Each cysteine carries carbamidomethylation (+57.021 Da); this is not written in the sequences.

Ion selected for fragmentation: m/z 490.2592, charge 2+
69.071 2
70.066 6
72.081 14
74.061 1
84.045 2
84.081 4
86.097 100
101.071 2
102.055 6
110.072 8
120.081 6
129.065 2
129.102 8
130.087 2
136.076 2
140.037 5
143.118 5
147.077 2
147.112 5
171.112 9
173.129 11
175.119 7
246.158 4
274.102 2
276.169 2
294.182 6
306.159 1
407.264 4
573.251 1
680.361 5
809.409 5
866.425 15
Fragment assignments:
y1 147.112
y2 294.182
y3 407.264
y6 680.361
y7 809.409
y8 866.425
b2 171.112
b6 573.251
y1-H2O 129.102
y1-NH3 130.087
y2-H2O 276.169
a2 143.118
int. GES 274.102
E-H2O immonium 84.045
K-NH3 immonium 84.081
L/I immonium 86.097
E immonium 102.055
F immonium 120.081
Proposed peptide: IGESADLFK (confidence 99%)
Mods: none; Elemental formula: C44H70N10O15; Calculated mass: 978.5022 Da; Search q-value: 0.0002; Precursor neutral mass: 978.504 Da; Order not shown by the fragments: S4-D6

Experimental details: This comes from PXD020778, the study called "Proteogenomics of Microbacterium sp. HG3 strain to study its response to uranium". In terms of species, the sample is from Microbacterium sp. The sample: strain: HG3. Proteins were proteolysed with trypsin. Run on Q Exactive HF.